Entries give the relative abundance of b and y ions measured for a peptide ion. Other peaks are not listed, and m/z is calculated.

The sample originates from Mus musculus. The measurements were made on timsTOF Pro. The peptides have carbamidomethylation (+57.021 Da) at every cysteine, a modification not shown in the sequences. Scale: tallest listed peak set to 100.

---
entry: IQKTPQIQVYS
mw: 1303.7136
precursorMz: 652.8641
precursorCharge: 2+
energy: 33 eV
Mz: [368.182, 370.245, 471.293, 496.240, 568.345, 609.324, 696.404, 737.383, 809.488, 834.436, 935.483, 937.547, 1036.615, 1063.578]
rel: [24, 19, 81, 57, 30, 20, 71, 15, 70, 70, 44, 72, 100, 51]
label: ["y3", "b3", "b4", "y4", "b5", "y5", "b6", "y6", "b7", "y7", "y8", "b8", "b9", "y9"]

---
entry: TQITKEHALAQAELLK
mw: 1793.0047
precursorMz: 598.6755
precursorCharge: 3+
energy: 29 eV
Mz: [351.213, 373.281, 419.725, 455.243, 502.324, 511.785, 547.304, 547.322, 573.361, 611.843, 675.891, 701.383, 701.419, 711.373, 726.414, 767.915, 772.456, 782.956, 838.442, 885.540, 956.578]
rel: [57, 40, 57, 27, 28, 39, 42, 57, 50, 33, 54, 52, 32, 38, 69, 56, 41, 100, 50, 10, 11]
label: ["y6^2+", "y3", "b7^2+", "b8^2+", "y4", "b9^2+", "b10^2+", "y10^2+", "y5", "y11^2+", "y12^2+", "b6", "y6", "b13^2+", "y13^2+", "b14^2+", "y7", "y14^2+", "b7", "y8", "y9"]

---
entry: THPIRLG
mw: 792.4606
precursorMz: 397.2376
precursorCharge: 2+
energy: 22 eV
Mz: [336.167, 345.224, 458.309, 555.361, 692.420]
rel: [6, 4, 4, 100, 10]
label: ["b3", "y3", "y4", "y5", "y6"]

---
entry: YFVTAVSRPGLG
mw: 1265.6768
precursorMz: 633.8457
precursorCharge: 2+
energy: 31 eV
Mz: [311.139, 343.198, 410.207, 499.299, 511.255, 582.292, 586.331, 685.399, 756.436, 857.484, 924.494, 956.552]
rel: [52, 100, 56, 72, 67, 52, 52, 31, 63, 85, 31, 88]
label: ["b2", "y4", "b3", "y5", "b4", "b5", "y6", "y7", "y8", "y9", "b8", "y10"]

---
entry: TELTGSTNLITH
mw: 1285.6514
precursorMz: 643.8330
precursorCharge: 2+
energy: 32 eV
Mz: [344.182, 445.229, 483.293, 502.251, 589.283, 597.336, 690.330, 698.383, 785.415, 804.373, 842.437, 917.457, 943.484, 1056.568]
rel: [38, 48, 63, 51, 18, 51, 61, 60, 28, 31, 100, 56, 46, 39]
label: ["b3", "b4", "y4", "b5", "b6", "y5", "b7", "y6", "y7", "b8", "y8", "b9", "y9", "y10"]

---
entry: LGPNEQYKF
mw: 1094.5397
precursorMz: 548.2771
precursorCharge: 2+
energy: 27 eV
Mz: [382.208, 457.245, 511.251, 585.303, 639.310, 714.346, 802.373, 828.389, 925.441, 930.468, 982.463]
rel: [30, 59, 26, 53, 26, 20, 41, 63, 93, 39, 100]
label: ["b4", "y3", "b5", "y4", "b6", "y5", "b7", "y6", "y7", "b8", "y8"]